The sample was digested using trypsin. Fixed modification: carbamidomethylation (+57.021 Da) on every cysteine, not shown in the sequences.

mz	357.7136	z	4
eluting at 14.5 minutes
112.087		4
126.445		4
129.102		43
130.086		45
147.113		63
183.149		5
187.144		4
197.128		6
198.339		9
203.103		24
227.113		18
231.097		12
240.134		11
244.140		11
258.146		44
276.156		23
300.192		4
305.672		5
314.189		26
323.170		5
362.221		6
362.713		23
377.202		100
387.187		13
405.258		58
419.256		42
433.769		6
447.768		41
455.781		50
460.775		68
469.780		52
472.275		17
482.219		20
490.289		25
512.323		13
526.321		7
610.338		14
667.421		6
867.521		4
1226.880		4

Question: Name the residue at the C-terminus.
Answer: The residue is lysine (K).

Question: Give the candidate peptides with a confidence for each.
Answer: SRLNRPLTLTEK
How sure: 0.99

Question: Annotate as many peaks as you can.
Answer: 112.087 (imm R-NH3), 129.102 (y1-H2O), 130.086 (y1-NH3), 147.113 (y1), 203.103 (internal TE-CO), 227.113 (b2-NH3), 231.097 (internal TE), 244.140 (b2), 258.146 (y2-H2O), 276.156 (y2), 305.672 (b5-NH3++), 314.189 (b5++), 362.713 (b6++), 377.202 (y3), 419.256 (b7++), 460.775 (b8-H2O++), 469.780 (b8++), 472.275 (y4-H2O), 490.289 (y4), 526.321 (b9++), 610.338 (b5-NH3)

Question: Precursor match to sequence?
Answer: Computed m/z 357.7137, giving -0.2 ppm error.

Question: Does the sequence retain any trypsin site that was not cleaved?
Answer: 1, on the C-terminal side of R2.